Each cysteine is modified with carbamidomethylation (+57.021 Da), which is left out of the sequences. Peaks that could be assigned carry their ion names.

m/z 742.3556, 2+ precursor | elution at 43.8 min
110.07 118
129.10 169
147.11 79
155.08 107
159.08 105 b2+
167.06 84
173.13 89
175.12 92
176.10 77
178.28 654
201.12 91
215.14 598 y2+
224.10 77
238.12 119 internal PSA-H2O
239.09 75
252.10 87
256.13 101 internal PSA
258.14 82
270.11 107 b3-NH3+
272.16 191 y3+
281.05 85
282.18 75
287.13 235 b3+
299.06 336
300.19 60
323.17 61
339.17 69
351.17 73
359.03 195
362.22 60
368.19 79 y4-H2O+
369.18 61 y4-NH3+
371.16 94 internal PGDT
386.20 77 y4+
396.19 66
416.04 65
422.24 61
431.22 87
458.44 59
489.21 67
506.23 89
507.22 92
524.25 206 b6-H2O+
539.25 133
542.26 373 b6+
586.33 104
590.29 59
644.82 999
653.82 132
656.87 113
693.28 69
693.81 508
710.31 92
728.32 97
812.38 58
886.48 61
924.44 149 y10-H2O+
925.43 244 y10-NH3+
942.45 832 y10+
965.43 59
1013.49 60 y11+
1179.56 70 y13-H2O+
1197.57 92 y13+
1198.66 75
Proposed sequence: TGQPSAPGDTSVNGPV
Est. probability: 0.90
Modifications: none; Elemental formula: C61H98N18O25; Mass error: +1.1 ppm; Intensity explained: 39%; Cleavages seen: 7 of 15; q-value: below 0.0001; Source protein: Serine/threonine-protein phosphatase 6 regulatory subunit 3 (PPP6R3, Q5H9R7); Residues: 858-873; Organism: Homo sapiens; Neutral mass: 1482.697 Da; Order taken from the database: T1-G2, P4-S5, P7-V12, P15-V16

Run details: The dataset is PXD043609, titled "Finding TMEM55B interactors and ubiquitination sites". Sample: Homo sapiens. Sample conditions: strain: U2OS; material: cells; genotype: overexpression of TMEM55B-GFP; extract: GFP immunoprecipitation, gel bands. Proteins were cut into peptides with trypsin. The peptide ions were fragmented by HCD; the mass spectrometer was Orbitrap Fusion Lumos.